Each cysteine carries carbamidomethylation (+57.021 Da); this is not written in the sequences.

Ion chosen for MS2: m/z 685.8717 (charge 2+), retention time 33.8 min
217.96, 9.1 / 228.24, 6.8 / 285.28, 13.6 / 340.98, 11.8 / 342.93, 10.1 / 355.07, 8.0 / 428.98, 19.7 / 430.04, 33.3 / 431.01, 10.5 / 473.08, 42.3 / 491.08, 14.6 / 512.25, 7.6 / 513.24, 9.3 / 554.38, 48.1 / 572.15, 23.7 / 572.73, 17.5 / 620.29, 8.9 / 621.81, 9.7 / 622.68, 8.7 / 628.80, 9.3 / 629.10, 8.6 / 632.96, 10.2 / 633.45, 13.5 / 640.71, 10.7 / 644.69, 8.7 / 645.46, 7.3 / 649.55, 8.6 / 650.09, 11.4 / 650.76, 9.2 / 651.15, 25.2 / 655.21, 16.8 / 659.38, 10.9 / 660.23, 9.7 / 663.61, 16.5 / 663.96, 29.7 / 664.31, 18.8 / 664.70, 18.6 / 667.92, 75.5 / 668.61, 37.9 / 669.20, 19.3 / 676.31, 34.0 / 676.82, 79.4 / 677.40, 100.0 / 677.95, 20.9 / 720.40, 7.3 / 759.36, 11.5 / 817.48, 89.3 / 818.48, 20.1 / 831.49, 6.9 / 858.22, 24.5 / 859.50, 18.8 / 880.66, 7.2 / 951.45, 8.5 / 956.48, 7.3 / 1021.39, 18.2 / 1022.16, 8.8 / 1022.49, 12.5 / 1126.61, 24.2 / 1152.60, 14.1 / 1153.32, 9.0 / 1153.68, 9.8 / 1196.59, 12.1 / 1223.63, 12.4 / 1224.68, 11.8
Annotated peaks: 228.24 is b(2), 285.28 is b(3), 355.07 is b(7)^2, 491.08 is y(4), 554.38 is b(5), 629.10 is y(12)^2, 633.45 is b(6)-H2O, 663.61 is y(6), 676.82 is prec-H2O^2, 720.40 is y(7), 817.48 is y(8), 818.48 is y(8) iso1, 880.66 is b(9), 951.45 is b(10), 956.48 is y(9)-NH3, 1126.61 is y(11)-NH3, 1196.59 is b(12)
What it could be:
* NLGLRPGATANMR (confidence 0.99)
Chemical formula: C56H99N21O17S
Calculated monoisotopic mass: 1369.7249 Da
Precursor mass error: +2.9 ppm
Share of listed intensity explained: 31%
Precursor neutral mass: 1369.729 Da
Order not shown by the fragments: L4-R5, A8-T9, N11-M12

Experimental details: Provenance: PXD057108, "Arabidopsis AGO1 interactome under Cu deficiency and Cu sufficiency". Sample: Arabidopsis thaliana. The study searches for proteins interacting with ARGONAUTE 1 (AGO1) in Arabidopsis seedlings grown under copper deficiency or copper sufficiency. Twin-Strep-tagged AGO1 complexes from independent transgenic lines were affinity purified and identified by tandem MS, with a TST-GFP line as a control for nonspecific binding. Sample details: strain: Col-0; material: seedlings; time: 12 days growth; extract: Strep-Tactin affinity purification of TST-AGO1 complexes. Proteins were proteolysed with trypsin. Instrument: Orbitrap Fusion, CID. Expect fragment mass errors of up to 0.5 m/z.